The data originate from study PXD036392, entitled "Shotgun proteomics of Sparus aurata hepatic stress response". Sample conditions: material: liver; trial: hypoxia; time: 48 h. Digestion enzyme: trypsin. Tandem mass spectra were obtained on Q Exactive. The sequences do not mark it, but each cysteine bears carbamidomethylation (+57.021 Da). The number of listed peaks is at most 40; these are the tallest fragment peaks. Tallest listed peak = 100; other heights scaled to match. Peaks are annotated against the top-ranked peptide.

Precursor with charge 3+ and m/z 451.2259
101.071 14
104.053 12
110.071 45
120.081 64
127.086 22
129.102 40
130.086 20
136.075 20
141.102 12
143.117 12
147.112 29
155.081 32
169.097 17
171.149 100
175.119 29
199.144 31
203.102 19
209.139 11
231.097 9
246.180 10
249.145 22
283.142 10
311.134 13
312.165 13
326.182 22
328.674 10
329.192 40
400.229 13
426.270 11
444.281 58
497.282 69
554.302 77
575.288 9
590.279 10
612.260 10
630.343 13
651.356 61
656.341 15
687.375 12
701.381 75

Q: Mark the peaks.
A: y1 = 175.119, a2 = 203.102, b2 = 231.097, y5++ = 249.145, y3-NH3 = 312.165, y7++ = 326.182, y3 = 329.192, y4 = 400.229, y5 = 497.282, y6 = 554.302, b7-H2O = 612.260, y7 = 651.356

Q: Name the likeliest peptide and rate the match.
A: TEEAGAAAPGPAPGR (confidence 0.99)

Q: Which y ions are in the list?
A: y1, y3, y4, y5, y6 and y7.

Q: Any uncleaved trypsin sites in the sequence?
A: No, none.

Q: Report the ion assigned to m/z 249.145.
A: m/z 249.145 represents y5++, namely the last 5 residues (PAPGR), charge 2+.

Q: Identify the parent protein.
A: OCIA domain containing 2 (OCIAD2, A0A671YB54), residues 14 to 28.